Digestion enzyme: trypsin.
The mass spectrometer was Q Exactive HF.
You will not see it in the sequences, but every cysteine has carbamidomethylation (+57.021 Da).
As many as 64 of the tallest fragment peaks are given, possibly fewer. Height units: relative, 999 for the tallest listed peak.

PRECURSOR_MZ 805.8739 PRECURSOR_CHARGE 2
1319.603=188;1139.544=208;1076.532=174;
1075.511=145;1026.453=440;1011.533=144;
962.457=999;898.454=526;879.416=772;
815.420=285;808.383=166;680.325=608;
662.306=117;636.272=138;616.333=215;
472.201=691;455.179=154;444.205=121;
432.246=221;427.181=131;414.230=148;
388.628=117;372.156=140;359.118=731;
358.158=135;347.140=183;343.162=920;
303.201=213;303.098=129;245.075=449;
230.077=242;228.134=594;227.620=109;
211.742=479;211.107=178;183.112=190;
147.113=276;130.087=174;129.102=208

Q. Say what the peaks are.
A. 129.10 is y1-H2O, 130.09 is y1-NH3, 147.11 is y1, 211.11 is b2-NH3, 228.13 is b2, 230.08 is ND internal, 245.08 is DE internal, 303.20 is y3, 343.16 is b3, 358.16 is DEI internal, 359.12 is NDE internal, 414.23 is y4-H2O, 432.25 is y4, 444.21 is a4, 455.18 is b4-NH3, 472.20 is b4, 662.31 is y6-H2O, 680.33 is y6, 808.38 is y7, 815.42 is y8-CH4SO, 879.42 is y8, 962.46 is y9-CH4SO, 1026.45 is y9, 1139.54 is y10, 1319.60 is y12-CH4SO

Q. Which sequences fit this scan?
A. INDEIM[Oxidation]AQTM[Oxidation]EGVK
Confidence: 99%